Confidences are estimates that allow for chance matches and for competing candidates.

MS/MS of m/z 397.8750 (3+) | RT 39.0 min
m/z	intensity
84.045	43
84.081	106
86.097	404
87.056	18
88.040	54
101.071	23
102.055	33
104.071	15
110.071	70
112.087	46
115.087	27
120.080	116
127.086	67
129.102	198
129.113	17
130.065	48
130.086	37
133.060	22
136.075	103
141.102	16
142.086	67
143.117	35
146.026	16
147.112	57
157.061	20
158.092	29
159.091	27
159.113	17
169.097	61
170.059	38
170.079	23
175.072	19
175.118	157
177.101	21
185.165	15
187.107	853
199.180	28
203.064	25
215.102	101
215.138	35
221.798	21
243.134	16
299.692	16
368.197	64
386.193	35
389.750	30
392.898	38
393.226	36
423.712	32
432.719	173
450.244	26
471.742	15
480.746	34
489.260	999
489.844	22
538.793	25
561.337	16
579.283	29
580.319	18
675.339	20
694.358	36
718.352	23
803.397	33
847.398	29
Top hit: DVLEREFQR (0.99)
Mods: none
Chemical formula: C51H82N16O17
Calculated mass: 1190.6044 Da
Explained intensity: 68%
From protein: AMP deaminase 2 (AMPD2, Q01433)
Protein positions: 159-167
Organism: Homo sapiens
Precursor neutral mass: 1190.603 Da
Peaks accounted for:
  84.045 Imm-E-H2O
  86.097 Imm-L/I
  88.040 a1
  101.071 Imm-Q
  102.055 Imm-E
  112.087 Imm-R-NH3
  120.080 Imm-F
  129.113 Imm-R
  158.092 y1-NH3
  175.118 y1
  187.107 a2
  215.102 b2
  215.138 internal LE-CO
  243.134 internal LE
  368.197 y5++
  423.712 y6-H2O++
  432.719 y6++
  450.244 y3
  480.746 y7-NH3++
  489.260 y7++
  538.793 y8++
  579.283 y4
  847.398 y6-NH3

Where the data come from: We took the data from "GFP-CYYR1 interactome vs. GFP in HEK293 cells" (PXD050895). Sample origin: Homo sapiens. Sample details: strain: HEK293; material: cell lysate; extract: GFP-Trap affinity pull-down. Peptides were produced with trypsin as the protease. Instrument = Q Exactive HF-X; fragmentation = HCD.